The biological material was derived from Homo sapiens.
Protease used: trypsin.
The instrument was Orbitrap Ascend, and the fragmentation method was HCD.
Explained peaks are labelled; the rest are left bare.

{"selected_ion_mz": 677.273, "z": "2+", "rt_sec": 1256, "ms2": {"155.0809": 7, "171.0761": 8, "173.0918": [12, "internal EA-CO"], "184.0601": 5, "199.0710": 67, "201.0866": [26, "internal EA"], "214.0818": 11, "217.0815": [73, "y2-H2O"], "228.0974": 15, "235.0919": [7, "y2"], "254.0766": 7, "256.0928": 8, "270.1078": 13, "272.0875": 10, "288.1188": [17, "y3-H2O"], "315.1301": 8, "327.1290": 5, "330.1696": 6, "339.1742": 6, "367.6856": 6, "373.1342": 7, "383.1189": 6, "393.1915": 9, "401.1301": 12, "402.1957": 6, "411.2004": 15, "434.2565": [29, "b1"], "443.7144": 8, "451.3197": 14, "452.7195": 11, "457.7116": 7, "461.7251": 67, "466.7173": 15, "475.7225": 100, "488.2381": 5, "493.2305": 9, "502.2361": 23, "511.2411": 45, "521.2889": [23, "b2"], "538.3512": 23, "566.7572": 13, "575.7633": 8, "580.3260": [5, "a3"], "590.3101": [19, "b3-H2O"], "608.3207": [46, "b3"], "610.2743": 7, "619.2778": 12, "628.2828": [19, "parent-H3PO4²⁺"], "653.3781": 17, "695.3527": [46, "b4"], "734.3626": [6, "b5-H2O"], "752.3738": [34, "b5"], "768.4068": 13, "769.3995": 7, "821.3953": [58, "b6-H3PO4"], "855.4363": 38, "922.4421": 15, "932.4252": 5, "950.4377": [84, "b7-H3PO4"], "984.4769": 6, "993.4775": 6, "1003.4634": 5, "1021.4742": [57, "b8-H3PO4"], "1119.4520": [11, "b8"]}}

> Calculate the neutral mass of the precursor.
Neutral mass = 2 × (m/z − 1.00728) = 1352.531 Da.

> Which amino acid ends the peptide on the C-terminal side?
The residue is serine (S).

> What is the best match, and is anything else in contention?
1. [+304.2071]-ESSSGS[+79.9663]EAES - high

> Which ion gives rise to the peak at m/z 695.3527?
That's b4 at m/z 695.3527, in other words the first 4 residues (ESSS), charge 1+.

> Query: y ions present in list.
y2.